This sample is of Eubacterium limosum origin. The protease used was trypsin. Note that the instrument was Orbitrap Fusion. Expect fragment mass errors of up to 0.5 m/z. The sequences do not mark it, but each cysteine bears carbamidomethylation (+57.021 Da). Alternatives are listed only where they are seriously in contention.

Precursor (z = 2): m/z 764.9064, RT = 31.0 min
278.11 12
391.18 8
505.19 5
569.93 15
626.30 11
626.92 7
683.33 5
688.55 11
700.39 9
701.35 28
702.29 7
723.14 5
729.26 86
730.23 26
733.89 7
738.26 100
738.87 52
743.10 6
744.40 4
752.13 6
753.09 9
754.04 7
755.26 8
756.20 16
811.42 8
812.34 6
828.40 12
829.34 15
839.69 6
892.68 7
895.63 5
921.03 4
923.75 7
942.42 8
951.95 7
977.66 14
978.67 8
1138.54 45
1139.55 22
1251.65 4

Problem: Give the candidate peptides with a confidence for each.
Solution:
1. YNLPVLQPVGEDGK - 99%

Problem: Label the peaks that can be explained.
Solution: 505.19 y5, 701.35 y7, 829.34 y8, 942.42 y9, 1138.54 y11, 569.93 y11++, 1251.65 y12, 626.30 y12++, 278.11 b2, 391.18 b3, 700.39 b6, 828.40 b7, 811.42 b7-NH3, 756.20 precursor-H2O++, 702.29 y7 iso1, 1139.55 y11 iso1

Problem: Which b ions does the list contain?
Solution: b2, b3, b6 and b7.

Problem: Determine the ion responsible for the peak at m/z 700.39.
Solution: Peak m/z 700.39 -> b6: the first 6 residues (YNLPVL), charge 1+.

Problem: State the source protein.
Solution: Isoleucine--tRNA ligase (ileS, A0AAC9W1N0), residues 335 to 348.